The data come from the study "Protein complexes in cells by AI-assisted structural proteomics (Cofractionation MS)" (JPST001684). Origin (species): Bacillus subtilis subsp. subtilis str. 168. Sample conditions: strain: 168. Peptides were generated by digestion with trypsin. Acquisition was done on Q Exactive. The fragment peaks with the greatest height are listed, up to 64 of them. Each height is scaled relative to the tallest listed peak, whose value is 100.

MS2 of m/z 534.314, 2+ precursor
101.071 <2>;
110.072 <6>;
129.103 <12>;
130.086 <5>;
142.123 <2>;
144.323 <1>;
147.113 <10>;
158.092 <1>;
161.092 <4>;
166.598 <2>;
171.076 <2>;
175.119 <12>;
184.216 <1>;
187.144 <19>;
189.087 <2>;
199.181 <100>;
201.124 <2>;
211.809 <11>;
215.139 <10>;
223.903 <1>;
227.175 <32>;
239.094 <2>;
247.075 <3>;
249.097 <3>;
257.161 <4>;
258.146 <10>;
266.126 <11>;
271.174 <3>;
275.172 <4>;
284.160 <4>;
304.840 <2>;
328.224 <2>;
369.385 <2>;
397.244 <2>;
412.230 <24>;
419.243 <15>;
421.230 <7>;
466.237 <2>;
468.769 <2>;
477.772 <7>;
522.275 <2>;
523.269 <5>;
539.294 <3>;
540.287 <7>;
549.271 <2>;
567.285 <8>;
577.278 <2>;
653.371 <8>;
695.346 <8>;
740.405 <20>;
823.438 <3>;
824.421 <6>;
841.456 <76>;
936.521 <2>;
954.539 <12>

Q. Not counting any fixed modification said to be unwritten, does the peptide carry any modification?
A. No, nothing to report.

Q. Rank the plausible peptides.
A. ILTSLQHQK, firm

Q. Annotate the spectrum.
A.
101.071 Q immonium
110.072 H immonium
129.103 y_1-H2O
130.086 y_1-NH3
147.113 y_1
161.092 int TS-CO
171.076 int TS-H2O
187.144 int LT-CO
189.087 int TS
199.181 a_2
201.124 int SL
215.139 int LT
227.175 b_2
257.161 y_2-H2O
258.146 y_2-NH3
266.126 int QH
275.172 y_2
328.224 b_3
397.244 b_4-H2O
412.230 y_3
421.230 y_7^2
466.237 int SLQH
468.769 y_8-H2O^2
477.772 y_8^2
522.275 y_4-H2O
540.287 y_4
653.371 y_5
740.405 y_6
823.438 y_7-H2O
824.421 y_7-NH3
841.456 y_7
936.521 y_8-H2O
954.539 y_8

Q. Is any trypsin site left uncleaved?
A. Zero.